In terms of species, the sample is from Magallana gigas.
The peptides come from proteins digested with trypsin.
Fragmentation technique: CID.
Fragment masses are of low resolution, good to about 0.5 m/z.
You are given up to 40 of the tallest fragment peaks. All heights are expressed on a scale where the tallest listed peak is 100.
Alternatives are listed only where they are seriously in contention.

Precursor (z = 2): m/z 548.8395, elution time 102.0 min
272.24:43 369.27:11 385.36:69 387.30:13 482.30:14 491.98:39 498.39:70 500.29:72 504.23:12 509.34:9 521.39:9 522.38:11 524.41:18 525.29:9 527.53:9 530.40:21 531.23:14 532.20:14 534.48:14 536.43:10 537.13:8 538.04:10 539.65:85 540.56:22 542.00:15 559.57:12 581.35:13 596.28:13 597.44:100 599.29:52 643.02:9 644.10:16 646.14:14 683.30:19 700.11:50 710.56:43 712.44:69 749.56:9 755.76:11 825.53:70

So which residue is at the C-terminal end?
Arginine [R].

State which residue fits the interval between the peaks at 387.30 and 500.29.
The residue matching the gap of 112.99 is leucine or isoleucine (L/I), residue mass 113.08.

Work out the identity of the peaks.
272.24	y2
385.36	y3
498.39	y4
597.44	y5
710.56	y6
387.30	b4
500.29	b5
599.29	b6
712.44	b7
825.53	b8
369.27	b4-18
482.30	b5-18
581.35	b6-18
539.65	prec-18^2

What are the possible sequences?
GDTLIVILPR
Confidence: 0.99

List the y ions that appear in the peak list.
y2, y3, y4, y5 and y6.

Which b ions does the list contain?
b4, b5, b6, b7 and b8.